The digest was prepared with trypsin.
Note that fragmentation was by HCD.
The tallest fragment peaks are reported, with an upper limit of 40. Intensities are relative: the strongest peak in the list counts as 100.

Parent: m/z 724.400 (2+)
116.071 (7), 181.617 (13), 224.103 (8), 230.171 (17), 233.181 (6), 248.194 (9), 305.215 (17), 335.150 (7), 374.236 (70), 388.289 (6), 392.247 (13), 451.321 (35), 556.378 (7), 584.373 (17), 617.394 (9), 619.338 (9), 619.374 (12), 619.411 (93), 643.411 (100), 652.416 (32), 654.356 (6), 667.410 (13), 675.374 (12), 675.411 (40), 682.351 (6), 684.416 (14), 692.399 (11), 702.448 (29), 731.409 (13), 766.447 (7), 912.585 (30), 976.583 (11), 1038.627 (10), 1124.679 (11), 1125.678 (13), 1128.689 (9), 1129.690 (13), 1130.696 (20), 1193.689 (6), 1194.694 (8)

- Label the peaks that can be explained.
  y1 (451.321) | y3 (619.411) | y4 (766.447) | y6 (976.583) | b3 (682.351) | y4-CH4SO (702.448) | y6-CH4SO (912.585) | b3-H3PO4 (584.373) | b4-H3PO4 (731.409) | a3 (654.356) | precursor-H3PO4^2 (675.411) | precursor-CH4SO^2 (692.399) | tag ion (305.215)

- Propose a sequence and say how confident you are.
  1) [TMTpro]-S[Phospho]PLM[Oxidation]PAK[TMTpro], probability 0.99

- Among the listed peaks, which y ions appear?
  y1, y3, y4 and y6.

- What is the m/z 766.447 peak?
  That's y4 at m/z 766.447, in other words the last 4 residues (MPAK), charge 1+.

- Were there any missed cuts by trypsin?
  Missed cleavages: none.